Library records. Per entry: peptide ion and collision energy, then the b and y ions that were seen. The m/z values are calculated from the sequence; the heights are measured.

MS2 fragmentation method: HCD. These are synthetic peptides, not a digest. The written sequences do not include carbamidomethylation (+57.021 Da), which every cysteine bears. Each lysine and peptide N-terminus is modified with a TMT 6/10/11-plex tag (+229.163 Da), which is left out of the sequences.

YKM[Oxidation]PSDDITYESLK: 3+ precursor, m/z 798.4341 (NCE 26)
[
[375.749,6] [b2 2+]
[376.276,39] [y1]
[393.234,5] [b1]
[449.267,16] [b3 2+]
[489.360,19] [y2]
[541.309,6] [b5 2+]
[541.818,3] [y7 2+]
[576.392,56] [y3]
[598.823,56] [b6 2+]
[599.332,26] [y8 2+]
[656.336,100] [b7 2+]
[656.845,48] [y9 2+]
[705.434,47] [y4]
[712.878,55] [b8 2+]
[748.888,3] [y11 2+]
[750.491,3] [b2]
[763.402,63] [b9 2+]
[844.934,23] [b10 2+]
[868.498,47] [y5]
[897.527,3] [b3]
[909.455,44] [b11 2+]
[952.971,19] [b12 2+]
[969.545,55] [y6]
[1001.034,11] [y13 2+]
[1009.513,8] [b13 2+]
[1081.612,2] [b5]
[1082.630,39] [y7]
[1196.639,2] [b6]
[1197.656,34] [y8]
[1311.666,3] [b7]
[1312.683,6] [y9]
[1496.768,6] [y11]
]

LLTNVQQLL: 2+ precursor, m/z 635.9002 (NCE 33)
[
[132.102,9] [y1]
[245.186,19] [y2]
[343.254,6] [b1]
[373.245,3] [y3]
[456.338,18] [b2]
[557.386,13] [b3]
[671.429,100] [b4]
[770.497,65] [b5]
[898.556,40] [b6]
[1026.615,19] [b7]
]

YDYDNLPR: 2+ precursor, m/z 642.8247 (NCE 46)
[
[175.119,53] [y1]
[272.172,56] [y2]
[385.256,9] [y3]
[393.234,23] [b1]
[499.299,75] [y4]
[508.260,99] [b2]
[614.326,3] [y5]
[671.324,23] [b3]
[777.389,23] [y6]
[786.351,100] [b4]
[892.416,5] [y7]
[900.394,31] [b5]
]